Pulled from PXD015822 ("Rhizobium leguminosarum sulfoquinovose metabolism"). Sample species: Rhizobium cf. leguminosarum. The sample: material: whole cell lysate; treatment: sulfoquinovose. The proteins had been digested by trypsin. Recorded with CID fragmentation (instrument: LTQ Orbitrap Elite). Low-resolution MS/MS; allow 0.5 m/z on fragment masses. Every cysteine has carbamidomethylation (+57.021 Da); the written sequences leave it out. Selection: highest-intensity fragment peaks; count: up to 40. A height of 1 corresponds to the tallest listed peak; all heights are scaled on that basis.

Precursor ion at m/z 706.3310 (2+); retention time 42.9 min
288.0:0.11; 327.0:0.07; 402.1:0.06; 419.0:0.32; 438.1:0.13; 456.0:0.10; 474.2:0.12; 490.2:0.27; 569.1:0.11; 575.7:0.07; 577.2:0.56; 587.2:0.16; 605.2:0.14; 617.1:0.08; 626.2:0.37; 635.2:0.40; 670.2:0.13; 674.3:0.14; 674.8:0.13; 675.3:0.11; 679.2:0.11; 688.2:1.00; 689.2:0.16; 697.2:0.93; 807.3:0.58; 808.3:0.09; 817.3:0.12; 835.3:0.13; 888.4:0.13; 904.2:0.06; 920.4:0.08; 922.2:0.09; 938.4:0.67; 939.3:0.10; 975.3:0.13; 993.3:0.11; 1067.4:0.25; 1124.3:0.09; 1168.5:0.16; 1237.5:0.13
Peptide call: AATTEMTESAMLR
ID confidence: very high
Chemical formula: C56H98N16O22S2 | Calculated monoisotopic mass: 1410.6483 Da | Share of listed intensity explained: 88% | Bonds covered: 10 of 12 | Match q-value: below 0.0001 | Stretches of unproven order: T7-E8
Labelled peaks: 288.0: y2, 327.0: b4-H2O, 402.1: y3-NH3, 419.0: y3, 456.0: b5-H2O, 474.2: b5, 490.2: y4, 575.7: y10-H2O²⁺, 577.2: y5, 587.2: b6-H2O, 605.2: b6, 626.2: y11-H2O²⁺, 635.2: y11²⁺, 688.2: b7-H2O, 689.2: b7-H2O 13C, 697.2: precursor-H2O²⁺, 807.3: y7, 808.3: y7 13C, 817.3: b8-H2O, 835.3: b8, 904.2: b9-H2O, 920.4: y8-H2O, 922.2: b9, 938.4: y8, 939.3: y8 13C, 975.3: b10-H2O, 993.3: b10, 1067.4: y9, 1124.3: b11, 1168.5: y10, 1237.5: b12